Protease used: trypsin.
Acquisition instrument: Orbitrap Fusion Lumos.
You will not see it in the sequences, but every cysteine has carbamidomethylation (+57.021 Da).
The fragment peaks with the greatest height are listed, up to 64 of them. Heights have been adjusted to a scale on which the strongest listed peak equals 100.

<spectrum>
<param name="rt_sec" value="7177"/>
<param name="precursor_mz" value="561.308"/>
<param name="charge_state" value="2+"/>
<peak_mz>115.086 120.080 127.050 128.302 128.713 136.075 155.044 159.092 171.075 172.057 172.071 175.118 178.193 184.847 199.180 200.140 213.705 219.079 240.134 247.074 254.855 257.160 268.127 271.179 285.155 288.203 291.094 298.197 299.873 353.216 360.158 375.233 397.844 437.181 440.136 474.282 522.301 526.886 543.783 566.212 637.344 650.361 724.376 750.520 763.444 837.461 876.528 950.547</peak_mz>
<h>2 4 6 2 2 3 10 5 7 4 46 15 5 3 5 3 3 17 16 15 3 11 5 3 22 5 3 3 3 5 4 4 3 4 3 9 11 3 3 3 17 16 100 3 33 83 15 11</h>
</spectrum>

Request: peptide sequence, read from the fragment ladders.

Precursor m/z = 561.308, charge = 2+, neutral mass = 1120.601 Da.

y series, C-terminal end first, starting from the mass of water plus a proton (19.018):
y1 175.118: +156.100 = R
y2 288.203: +113.085 = L/I
y3 474.282: +186.079 = W
y4 637.344: +163.062 = Y
y5 724.376: +87.032 = S
y6 837.461: +113.085 = L/I
y7 950.547: +113.086 = L/I
From the final y ion to the whole peptide (MH+): 171.06 = a mass that would fit G + N

Starting from a proton (1.007), the b series reads from the N-terminus:
b2 172.071: +171.064 = a mass that would fit G + N
b3 285.155: +113.084 = L/I

That gives {171.064}LLSYWLR; these steps do not settle the rest. Mass does not tell L from I, so L stands for either.

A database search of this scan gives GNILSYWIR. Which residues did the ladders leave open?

171.064 Da is GN, whose residues add up to 171.064.
Total: 1120.603 Da calculated, 1120.601 Da from the precursor.

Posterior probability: 0.99
Annotated peaks: y1 175.118; y2 288.203; y3 474.282; y4 637.344; y5 724.376; y6 837.461; y7 950.547; b2 172.071; b3 285.155; y2-NH3 271.179; b2-NH3 155.044; b3-NH3 268.127; a3 257.160; int SYW 437.181; imm. Y 136.075; imm. W 159.092
Probably co-isolated: DMILQFISR, charge 2, m/z 561.80; its peaks: b2 247.074; b3 360.158; y3 375.233; y4 522.301; y5 650.361; y6 763.444; y7 876.528